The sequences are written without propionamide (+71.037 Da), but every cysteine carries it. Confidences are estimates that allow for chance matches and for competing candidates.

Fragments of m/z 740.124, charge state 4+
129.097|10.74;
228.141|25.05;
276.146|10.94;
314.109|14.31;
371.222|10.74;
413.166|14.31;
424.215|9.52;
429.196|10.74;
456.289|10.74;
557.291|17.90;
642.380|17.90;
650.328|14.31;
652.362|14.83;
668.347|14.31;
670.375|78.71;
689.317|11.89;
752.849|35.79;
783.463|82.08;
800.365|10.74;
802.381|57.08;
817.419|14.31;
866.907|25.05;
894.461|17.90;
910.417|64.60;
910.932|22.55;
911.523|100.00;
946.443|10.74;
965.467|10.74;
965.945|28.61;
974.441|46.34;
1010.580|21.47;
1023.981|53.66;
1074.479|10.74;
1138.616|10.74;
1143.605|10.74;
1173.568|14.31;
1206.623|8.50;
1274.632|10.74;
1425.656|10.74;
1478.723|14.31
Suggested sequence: KLEADLIQVQSEVDDTVQEARNAEEK - secure
Calculated monoisotopic mass: 2956.4625 Da
Bond coverage: 14 of 25
Measured neutral mass: 2956.467 Da
What each peak is: 817.419 (y7), 946.443 (y8), 1173.568 (y10), 1274.632 (y11), 752.849 (y13++), 802.381 (y14++), 866.907 (y15++), 910.417 (y16++), 974.441 (y17++), 1023.981 (y18++), 371.222 (b3), 557.291 (b5), 670.375 (b6), 783.463 (b7), 911.523 (b8), 1010.580 (b9), 965.945 (y17-NH3++), 652.362 (b6-H2O), 642.380 (a6), 429.196 (int LEAD)

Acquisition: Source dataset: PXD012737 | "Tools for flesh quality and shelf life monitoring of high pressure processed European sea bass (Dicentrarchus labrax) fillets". Sample: Dicentrarchus labrax. Recorded for this sample: run type: pooled QC. Digestion enzyme: trypsin. The mass spectrometer used for acquisition was TripleTOF 5600.